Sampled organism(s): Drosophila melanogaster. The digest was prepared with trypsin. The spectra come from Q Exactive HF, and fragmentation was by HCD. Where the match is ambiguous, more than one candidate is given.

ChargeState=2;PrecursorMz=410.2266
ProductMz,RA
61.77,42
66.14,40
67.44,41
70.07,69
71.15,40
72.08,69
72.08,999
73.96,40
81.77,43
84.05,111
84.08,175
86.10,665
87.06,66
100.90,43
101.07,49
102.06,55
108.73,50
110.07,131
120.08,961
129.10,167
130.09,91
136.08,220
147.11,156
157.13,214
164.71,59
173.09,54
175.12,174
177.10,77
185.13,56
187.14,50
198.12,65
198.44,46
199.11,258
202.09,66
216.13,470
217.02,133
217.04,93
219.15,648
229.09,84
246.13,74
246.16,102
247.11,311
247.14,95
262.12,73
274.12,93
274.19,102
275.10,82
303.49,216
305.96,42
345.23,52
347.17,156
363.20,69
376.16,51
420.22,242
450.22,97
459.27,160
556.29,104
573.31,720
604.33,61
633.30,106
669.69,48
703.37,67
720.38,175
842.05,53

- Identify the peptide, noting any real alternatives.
  VFNNVAR
Chance of being right: 99%

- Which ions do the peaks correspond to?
  175.12 y1
246.16 y2
345.23 y3
459.27 y4
573.31 y5
720.38 y6
247.14 b2
703.37 y6-17
556.29 b5-18
219.15 a2
229.09 int NN
262.12 int FN
376.16 int FNN
72.08 immonium V
87.06 immonium N
120.08 immonium F

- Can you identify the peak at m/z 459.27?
  The ion at m/z 459.27 is y4, corresponding to the last 4 residues (NVAR), charge 1+.